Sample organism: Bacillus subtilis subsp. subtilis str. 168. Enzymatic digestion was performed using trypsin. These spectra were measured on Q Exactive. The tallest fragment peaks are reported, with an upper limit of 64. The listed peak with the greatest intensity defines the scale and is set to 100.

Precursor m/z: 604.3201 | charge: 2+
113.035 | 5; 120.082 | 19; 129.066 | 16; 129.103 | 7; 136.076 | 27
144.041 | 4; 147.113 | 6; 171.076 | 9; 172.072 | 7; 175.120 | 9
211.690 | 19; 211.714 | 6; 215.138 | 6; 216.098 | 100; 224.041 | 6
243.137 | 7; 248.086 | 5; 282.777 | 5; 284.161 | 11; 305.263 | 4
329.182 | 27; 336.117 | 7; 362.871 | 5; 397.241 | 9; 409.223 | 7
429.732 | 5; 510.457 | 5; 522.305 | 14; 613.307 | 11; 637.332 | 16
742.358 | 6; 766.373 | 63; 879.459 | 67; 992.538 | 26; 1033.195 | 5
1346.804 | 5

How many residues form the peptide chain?
10 residues.

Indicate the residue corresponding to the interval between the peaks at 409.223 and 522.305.
The gap amounts to 113.082; the matching residue is leucine or isoleucine (L/I) at residue mass 113.084.

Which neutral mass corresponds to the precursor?
In daltons, 1206.626, from (m/z − 1.00728) × 2.

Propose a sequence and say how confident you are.
1) TNLLEDLSFR (99%)

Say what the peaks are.
m/z 216.098: b2+
m/z 879.459: y7+
m/z 766.373: y6+
m/z 329.182: b3+
m/z 992.538: y8+
m/z 120.082: immonium F
m/z 637.332: y5+
m/z 522.305: y4+
m/z 175.120: y1+
m/z 409.223: y3+

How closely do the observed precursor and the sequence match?
The mass error is +1.0 ppm, as the calculated m/z is 604.3195.

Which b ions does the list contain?
b2 and b3.

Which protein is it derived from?
Tyrosine--tRNA ligase 1 (tyrS1, P22326), residues 2 to 11.

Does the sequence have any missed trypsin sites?
Zero missed sites.